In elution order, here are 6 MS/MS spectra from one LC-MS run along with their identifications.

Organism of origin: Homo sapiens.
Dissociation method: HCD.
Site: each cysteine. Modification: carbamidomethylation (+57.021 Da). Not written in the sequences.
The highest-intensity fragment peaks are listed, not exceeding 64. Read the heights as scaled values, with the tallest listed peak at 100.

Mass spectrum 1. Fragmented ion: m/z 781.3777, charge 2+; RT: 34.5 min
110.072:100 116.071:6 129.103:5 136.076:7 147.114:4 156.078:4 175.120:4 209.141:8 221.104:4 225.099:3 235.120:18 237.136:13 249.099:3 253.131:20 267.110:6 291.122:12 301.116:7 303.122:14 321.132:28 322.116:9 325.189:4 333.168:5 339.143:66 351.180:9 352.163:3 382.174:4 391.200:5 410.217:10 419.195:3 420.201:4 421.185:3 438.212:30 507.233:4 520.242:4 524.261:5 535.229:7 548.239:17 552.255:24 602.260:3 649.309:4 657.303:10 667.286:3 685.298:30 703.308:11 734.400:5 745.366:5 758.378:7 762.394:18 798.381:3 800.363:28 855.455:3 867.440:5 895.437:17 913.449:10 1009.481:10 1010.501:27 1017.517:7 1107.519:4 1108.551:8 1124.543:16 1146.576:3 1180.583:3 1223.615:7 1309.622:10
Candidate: NSHVNPLPTGYEHP (prob. 99%)
Mass error: +5.6 ppm; Residues whose order the peaks leave open: N1-H3
Explained peaks:
110.072 100 H immonium
116.071 6 y(1)
129.103 5 unknown
136.076 7 Y immonium
147.114 4 unknown
156.078 4 unknown
175.120 4 unknown
209.141 8 int HV-CO
221.104 4 unknown
225.099 3 int SH
235.120 18 y(2)-H2O
237.136 13 int HV
249.099 3 int EH-H2O
253.131 20 y(2)
267.110 6 int EH
291.122 12 unknown
301.116 7 unknown
303.122 14 unknown
321.132 28 b(3)-H2O
322.116 9 b(3)-NH3
325.189 4 int NPL
333.168 5 unknown
339.143 66 b(3)
351.180 9 int HVN
352.163 3 unknown
382.174 4 y(3)
391.200 5 unknown
410.217 10 a(4)
419.195 3 int PTGY
420.201 4 b(4)-H2O
421.185 3 b(4)-NH3
438.212 30 b(4)
507.233 4 unknown
520.242 4 unknown
524.261 5 a(5)
535.229 7 b(5)-NH3
548.239 17 int PTGYE
552.255 24 b(5)
602.260 3 y(5)
649.309 4 b(6)
657.303 10 unknown
667.286 3 unknown
685.298 30 y(6)-H2O
703.308 11 y(6)
734.400 5 a(7)
745.366 5 b(7)-NH3
758.378 7 unknown
762.394 18 b(7)
798.381 3 unknown
800.363 28 y(7)
855.455 3 unknown
867.440 5 unknown
895.437 17 y(8)-H2O
913.449 10 y(8)
1009.481 10 unknown
1010.501 27 y(9)
1017.517 7 b(10)
1107.519 4 y(10)-NH3
1108.551 8 unknown
1124.543 16 y(10)
1146.576 3 unknown
1180.583 3 b(11)
1223.615 7 y(11)
1309.622 10 b(12)

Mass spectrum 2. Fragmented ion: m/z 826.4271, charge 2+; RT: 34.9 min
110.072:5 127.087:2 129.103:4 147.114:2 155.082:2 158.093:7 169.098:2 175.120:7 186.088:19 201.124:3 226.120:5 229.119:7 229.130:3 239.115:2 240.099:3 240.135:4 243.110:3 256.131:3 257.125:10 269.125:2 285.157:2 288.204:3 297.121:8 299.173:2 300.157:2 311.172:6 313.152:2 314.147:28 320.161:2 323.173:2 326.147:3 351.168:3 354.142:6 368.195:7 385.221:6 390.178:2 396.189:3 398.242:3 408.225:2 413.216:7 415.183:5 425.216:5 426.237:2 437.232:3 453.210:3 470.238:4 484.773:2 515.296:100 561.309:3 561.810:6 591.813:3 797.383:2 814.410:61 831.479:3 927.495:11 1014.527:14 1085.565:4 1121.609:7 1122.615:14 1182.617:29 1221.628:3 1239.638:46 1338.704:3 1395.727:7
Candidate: NAAGVGPASLPSDPATAR (prob. 99%)
Mass error: +4.3 ppm; Residues whose order the peaks leave open: N1-A2, P11-D13, P14-A17
Explained peaks:
110.072 5 unknown
127.087 2 int GP-CO
129.103 4 unknown
147.114 2 unknown
155.082 2 int GP
158.093 7 a(2)
169.098 2 int PA
175.120 7 y(1)
186.088 19 b(2)
201.124 3 int SL
226.120 5 int GPA
229.119 7 unknown
229.130 3 a(3)
239.115 2 b(3)-H2O
240.099 3 b(3)-NH3
240.135 4 unknown
243.110 3 unknown
256.131 3 int PAS
257.125 10 b(3)
269.125 2 unknown
285.157 2 int AGVG
288.204 3 unknown
297.121 8 b(4)-NH3
299.173 2 int AAGV
300.157 2 unknown
311.172 6 int GVGP
313.152 2 int GPAS
314.147 28 b(4)
320.161 2 unknown
323.173 2 unknown
326.147 3 unknown
351.168 3 unknown
354.142 6 unknown
368.195 7 unknown
385.221 6 a(5)
390.178 2 unknown
396.189 3 b(5)-NH3
398.242 3 unknown
408.225 2 unknown
413.216 7 b(5)
415.183 5 unknown
425.216 5 unknown
426.237 2 unknown
437.232 3 unknown
453.210 3 b(6)-NH3
470.238 4 b(6)
484.773 2 unknown
515.296 100 y(5)
561.309 3 unknown
561.810 6 unknown
591.813 3 y(12)²⁺
797.383 2 y(8)-NH3
814.410 61 y(8)
831.479 3 unknown
927.495 11 y(9)
1014.527 14 y(10)
1085.565 4 y(11)
1121.609 7 unknown
1122.615 14 unknown
1182.617 29 y(12)
1221.628 3 y(13)-H2O
1239.638 46 y(13)
1338.704 3 y(14)
1395.727 7 y(15)

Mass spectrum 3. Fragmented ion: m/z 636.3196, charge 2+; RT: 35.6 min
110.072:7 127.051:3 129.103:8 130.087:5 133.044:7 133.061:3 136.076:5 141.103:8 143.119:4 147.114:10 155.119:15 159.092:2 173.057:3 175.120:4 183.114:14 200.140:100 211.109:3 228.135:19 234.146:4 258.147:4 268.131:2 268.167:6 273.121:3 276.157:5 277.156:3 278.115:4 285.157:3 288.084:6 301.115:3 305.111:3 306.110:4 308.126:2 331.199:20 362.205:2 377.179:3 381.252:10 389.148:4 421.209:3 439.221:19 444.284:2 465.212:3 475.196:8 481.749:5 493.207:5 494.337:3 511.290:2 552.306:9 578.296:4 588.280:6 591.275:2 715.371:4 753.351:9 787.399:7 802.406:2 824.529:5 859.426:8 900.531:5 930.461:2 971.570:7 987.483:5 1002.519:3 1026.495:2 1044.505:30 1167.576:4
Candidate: NIGGAGSYIYEK (prob. 99%)
Mass error: +4.1 ppm; Residues whose order the peaks leave open: N1-I2
Explained peaks:
110.072 7 unknown
127.051 3 unknown
129.103 8 y(1)-H2O
130.087 5 y(1)-NH3
133.044 7 unknown
133.061 3 unknown
136.076 5 Y immonium
141.103 8 unknown
143.119 4 unknown
147.114 10 y(1)
155.119 15 unknown
159.092 2 unknown
173.057 3 unknown
175.120 4 unknown
183.114 14 unknown
200.140 100 a(2)
211.109 3 b(2)-NH3
228.135 19 b(2)
234.146 4 unknown
258.147 4 y(2)-H2O
268.131 2 b(3)-NH3
268.167 6 unknown
273.121 3 int GAGS
276.157 5 y(2)
277.156 3 int YI
278.115 4 unknown
285.157 3 b(3)
288.084 6 unknown
301.115 3 unknown
305.111 3 unknown
306.110 4 unknown
308.126 2 int GSY
331.199 20 unknown
362.205 2 unknown
377.179 3 unknown
381.252 10 unknown
389.148 4 unknown
421.209 3 y(3)-H2O
439.221 19 y(3)
444.284 2 unknown
465.212 3 unknown
475.196 8 unknown
481.749 5 unknown
493.207 5 unknown
494.337 3 unknown
511.290 2 unknown
552.306 9 y(4)
578.296 4 unknown
588.280 6 unknown
591.275 2 unknown
715.371 4 y(5)
753.351 9 unknown
787.399 7 unknown
802.406 2 y(6)
824.529 5 unknown
859.426 8 y(7)
900.531 5 unknown
930.461 2 y(8)
971.570 7 unknown
987.483 5 y(9)
1002.519 3 unknown
1026.495 2 y(10)-H2O
1044.505 30 y(10)
1167.576 4 unknown

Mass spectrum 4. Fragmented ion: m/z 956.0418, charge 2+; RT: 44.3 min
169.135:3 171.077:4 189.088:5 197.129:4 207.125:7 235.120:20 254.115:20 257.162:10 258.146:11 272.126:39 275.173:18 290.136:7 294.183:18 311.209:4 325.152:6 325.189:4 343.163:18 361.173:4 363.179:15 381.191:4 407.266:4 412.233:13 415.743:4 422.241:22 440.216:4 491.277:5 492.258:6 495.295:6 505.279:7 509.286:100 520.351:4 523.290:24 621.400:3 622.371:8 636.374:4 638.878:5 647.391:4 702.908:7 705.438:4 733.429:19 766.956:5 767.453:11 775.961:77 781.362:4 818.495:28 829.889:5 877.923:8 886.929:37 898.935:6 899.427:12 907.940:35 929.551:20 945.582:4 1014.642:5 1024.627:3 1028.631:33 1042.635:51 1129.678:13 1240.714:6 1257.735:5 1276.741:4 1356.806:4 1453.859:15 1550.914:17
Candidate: STTAPPVQTPLPVIPHQK (prob. 99%)
Mass error: +3.4 ppm; Residues whose order the peaks leave open: S1-T2, P10-L11, P12-V13, Q17-K18
Explained peaks:
169.135 3 int PV-CO
171.077 4 b(2)-H2O
189.088 5 b(2)
197.129 4 int PV
207.125 7 int PH-CO
235.120 20 int PH
254.115 20 unknown
257.162 10 y(2)-H2O
258.146 11 y(2)-NH3
272.126 39 b(3)-H2O
275.173 18 y(2)
290.136 7 b(3)
294.183 18 int PPV
311.209 4 unknown
325.152 6 unknown
325.189 4 int PVQ
343.163 18 b(4)-H2O
361.173 4 b(4)
363.179 15 int PHQ
381.191 4 unknown
407.266 4 int PLPV
412.233 13 y(3)
415.743 4 unknown
422.241 22 int PPVQ
440.216 4 b(5)-H2O
491.277 5 y(4)-H2O
492.258 6 y(4)-NH3
495.295 6 unknown
505.279 7 unknown
509.286 100 y(4)
520.351 4 int PLPVI
523.290 24 int PPVQT
621.400 3 unknown
622.371 8 y(5)
636.374 4 int PVQTPL
638.878 5 unknown
647.391 4 unknown
702.908 7 unknown
705.438 4 unknown
733.429 19 unknown
766.956 5 y(14)-H2O²⁺
767.453 11 y(14)-NH3²⁺
775.961 77 y(14)²⁺
781.362 4 unknown
818.495 28 y(7)
829.889 5 unknown
877.923 8 unknown
886.929 37 unknown
898.935 6 unknown
899.427 12 unknown
907.940 35 unknown
929.551 20 unknown
945.582 4 unknown
1014.642 5 unknown
1024.627 3 unknown
1028.631 33 y(9)
1042.635 51 unknown
1129.678 13 y(10)
1240.714 6 y(11)-NH3
1257.735 5 y(11)
1276.741 4 unknown
1356.806 4 y(12)
1453.859 15 y(13)
1550.914 17 y(14)

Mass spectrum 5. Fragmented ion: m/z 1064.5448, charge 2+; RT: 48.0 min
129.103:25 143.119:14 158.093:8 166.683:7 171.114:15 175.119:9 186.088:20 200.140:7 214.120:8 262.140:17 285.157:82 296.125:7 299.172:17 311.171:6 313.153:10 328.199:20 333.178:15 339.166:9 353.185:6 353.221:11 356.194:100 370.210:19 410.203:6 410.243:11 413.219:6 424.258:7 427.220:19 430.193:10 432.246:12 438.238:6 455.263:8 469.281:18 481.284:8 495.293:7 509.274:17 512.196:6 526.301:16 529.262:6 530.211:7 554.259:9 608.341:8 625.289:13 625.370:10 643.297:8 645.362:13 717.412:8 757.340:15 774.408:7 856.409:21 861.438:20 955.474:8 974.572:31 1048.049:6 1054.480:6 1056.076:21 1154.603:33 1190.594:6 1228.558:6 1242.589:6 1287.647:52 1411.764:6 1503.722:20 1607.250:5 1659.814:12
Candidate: AVNAIGVSEPSEISENVVAKD (prob. 99%)
Mass error: +2.6 ppm; Residues whose order the peaks leave open: A1-V2, S8-E9, S11-I13, N16-V17, K20-D21
Explained peaks:
129.103 25 unknown
143.119 14 a(2)
158.093 8 int NA-CO
166.683 7 unknown
171.114 15 b(2)
175.119 9 unknown
186.088 20 int NA
200.140 7 int AK
214.120 8 int VN
262.140 17 y(2)
285.157 82 b(3)
296.125 7 unknown
299.172 17 int NAI
311.171 6 unknown
313.153 10 unknown
328.199 20 a(4)
333.178 15 y(3)
339.166 9 b(4)-NH3
353.185 6 unknown
353.221 11 unknown
356.194 100 b(4)
370.210 19 unknown
410.203 6 unknown
410.243 11 unknown
413.219 6 unknown
424.258 7 unknown
427.220 19 int PSEI
430.193 10 int SENV
432.246 12 y(4)
438.238 6 unknown
455.263 8 unknown
469.281 18 b(5)
481.284 8 unknown
495.293 7 unknown
509.274 17 b(6)-NH3
512.196 6 unknown
526.301 16 b(6)
529.262 6 unknown
530.211 7 unknown
554.259 9 unknown
608.341 8 b(7)-NH3
625.289 13 unknown
625.370 10 b(7)
643.297 8 int PSEISE
645.362 13 y(6)
717.412 8 unknown
757.340 15 unknown
774.408 7 y(7)
856.409 21 unknown
861.438 20 y(8)
955.474 8 unknown
974.572 31 unknown
1048.049 6 unknown
1054.480 6 unknown
1056.076 21 unknown
1154.603 33 unknown
1190.594 6 y(11)
1228.558 6 unknown
1242.589 6 unknown
1287.647 52 y(12)
1411.764 6 unknown
1503.722 20 y(14)
1607.250 5 unknown
1659.814 12 y(16)

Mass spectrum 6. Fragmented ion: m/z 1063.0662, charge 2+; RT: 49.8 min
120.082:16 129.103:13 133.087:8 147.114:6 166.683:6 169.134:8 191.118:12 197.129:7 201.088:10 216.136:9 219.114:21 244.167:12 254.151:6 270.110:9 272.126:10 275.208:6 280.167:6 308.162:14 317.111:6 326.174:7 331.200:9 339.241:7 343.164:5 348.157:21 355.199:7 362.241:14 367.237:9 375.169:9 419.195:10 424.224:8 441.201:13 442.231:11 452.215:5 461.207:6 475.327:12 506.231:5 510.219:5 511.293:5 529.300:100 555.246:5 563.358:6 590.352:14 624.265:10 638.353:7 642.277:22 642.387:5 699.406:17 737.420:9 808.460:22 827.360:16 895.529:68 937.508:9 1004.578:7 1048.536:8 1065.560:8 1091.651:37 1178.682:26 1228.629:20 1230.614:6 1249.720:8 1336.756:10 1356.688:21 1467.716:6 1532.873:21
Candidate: FAEASSPVSASPVPVGIPTSPK (prob. 99%)
Mass error: +3.6 ppm; Residues whose order the peaks leave open: F1-A2, P7-V8, P12-V13, P14-V15, P18-T19
Explained peaks:
120.082 16 F immonium
129.103 13 y(1)-H2O
133.087 8 unknown
147.114 6 y(1)
166.683 6 unknown
169.134 8 int PV-CO
191.118 12 a(2)
197.129 7 int PV
201.088 10 int AE
216.136 9 unknown
219.114 21 b(2)
244.167 12 y(2)
254.151 6 int PVG
270.110 9 unknown
272.126 10 int AEA
275.208 6 unknown
280.167 6 unknown
308.162 14 unknown
317.111 6 unknown
326.174 7 unknown
331.200 9 y(3)
339.241 7 unknown
343.164 5 int ASSP
348.157 21 b(3)
355.199 7 int PVSA
362.241 14 unknown
367.237 9 int PVGI
375.169 9 unknown
419.195 10 b(4)
424.224 8 unknown
441.201 13 unknown
442.231 11 int PVSAS
452.215 5 unknown
461.207 6 unknown
475.327 12 unknown
506.231 5 b(5)
510.219 5 unknown
511.293 5 y(5)-H2O
529.300 100 y(5)
555.246 5 unknown
563.358 6 int PVPVGI
590.352 14 unknown
624.265 10 unknown
638.353 7 unknown
642.277 22 unknown
642.387 5 y(6)
699.406 17 y(7)
737.420 9 unknown
808.460 22 unknown
827.360 16 unknown
895.529 68 y(9)
937.508 9 unknown
1004.578 7 unknown
1048.536 8 unknown
1065.560 8 unknown
1091.651 37 y(11)
1178.682 26 y(12)
1228.629 20 unknown
1230.614 6 b(13)
1249.720 8 y(13)
1336.756 10 y(14)
1356.688 21 unknown
1467.716 6 unknown
1532.873 21 y(16)